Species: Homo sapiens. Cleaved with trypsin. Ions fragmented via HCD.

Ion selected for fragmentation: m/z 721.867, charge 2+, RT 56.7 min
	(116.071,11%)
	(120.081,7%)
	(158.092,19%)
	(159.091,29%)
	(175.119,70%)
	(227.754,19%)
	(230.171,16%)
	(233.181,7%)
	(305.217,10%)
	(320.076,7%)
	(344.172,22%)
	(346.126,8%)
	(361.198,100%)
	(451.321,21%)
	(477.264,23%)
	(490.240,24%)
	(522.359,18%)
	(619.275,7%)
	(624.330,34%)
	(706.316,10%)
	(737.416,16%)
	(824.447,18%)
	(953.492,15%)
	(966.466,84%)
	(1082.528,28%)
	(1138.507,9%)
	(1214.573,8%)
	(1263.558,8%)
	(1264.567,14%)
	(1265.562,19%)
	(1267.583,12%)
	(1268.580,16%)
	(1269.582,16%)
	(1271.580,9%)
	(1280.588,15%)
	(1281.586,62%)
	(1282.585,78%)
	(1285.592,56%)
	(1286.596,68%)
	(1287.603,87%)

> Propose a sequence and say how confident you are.
  (tmtpro)-GDFLSEEWR [secure]

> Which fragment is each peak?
[(175.119, "y1"), (361.198, "y2"), (490.240, "y3"), (706.316, "y5"), (966.466, "y7"), (477.264, "b2"), (624.330, "b3"), (737.416, "b4"), (824.447, "b5"), (953.492, "b6"), (1082.528, "b7"), (158.092, "y1-NH3"), (344.172, "y2-NH3"), (346.126, "SEE internal"), (120.081, "imm(F)"), (159.091, "imm(W)"), (305.217, "whole tag")]

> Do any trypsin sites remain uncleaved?
The peptide contains none.

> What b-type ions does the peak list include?
b2, b3, b4, b5, b6 and b7.

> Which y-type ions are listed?
y1, y2, y3, y5 and y7.

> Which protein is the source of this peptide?
Histone-lysine N-methyltransferase, H3 lysine-79 specific (DOT1L, Q8TEK3), residues 221 to 229.